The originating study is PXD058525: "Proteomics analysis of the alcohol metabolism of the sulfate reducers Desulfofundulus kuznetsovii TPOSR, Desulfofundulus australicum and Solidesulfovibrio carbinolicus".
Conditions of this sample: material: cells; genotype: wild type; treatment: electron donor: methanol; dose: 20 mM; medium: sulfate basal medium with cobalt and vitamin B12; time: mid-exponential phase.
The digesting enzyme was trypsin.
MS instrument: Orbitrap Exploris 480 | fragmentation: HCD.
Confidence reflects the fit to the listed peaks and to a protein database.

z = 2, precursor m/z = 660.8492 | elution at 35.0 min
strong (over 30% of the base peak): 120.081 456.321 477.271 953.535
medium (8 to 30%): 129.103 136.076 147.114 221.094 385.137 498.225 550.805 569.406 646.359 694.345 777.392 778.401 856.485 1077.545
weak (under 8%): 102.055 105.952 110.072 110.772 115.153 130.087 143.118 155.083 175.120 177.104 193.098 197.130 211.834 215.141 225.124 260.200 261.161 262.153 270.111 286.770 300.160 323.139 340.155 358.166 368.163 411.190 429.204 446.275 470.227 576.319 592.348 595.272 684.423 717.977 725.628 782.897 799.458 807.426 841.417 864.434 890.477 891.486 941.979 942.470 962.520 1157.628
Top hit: YGFPGDDIPVIK [99%]
Calculated monoisotopic mass: 1319.6762 Da | Source protein: Elongation factor Tu (tuf, A0A4P6HN18) | Residues: 161-172 | Residues whose order the peaks leave open: P9-V10
Identified fragments:
immonium F	120.08
y1-H2O	129.10
y1-NH3	130.09
immonium Y	136.08
y1	147.11
internal PG	155.08
a2	193.10
internal PV	197.13
b2	221.09
y2	260.20
internal PGD	270.11
b3	368.16
internal PGDD	385.14
y4	456.32
y9++	477.27
internal PGDDI	498.23
y10++	550.81
y5	569.41
internal PGDDIP	595.27
y7	799.46
y8	856.49
y9	953.54
y11	1157.63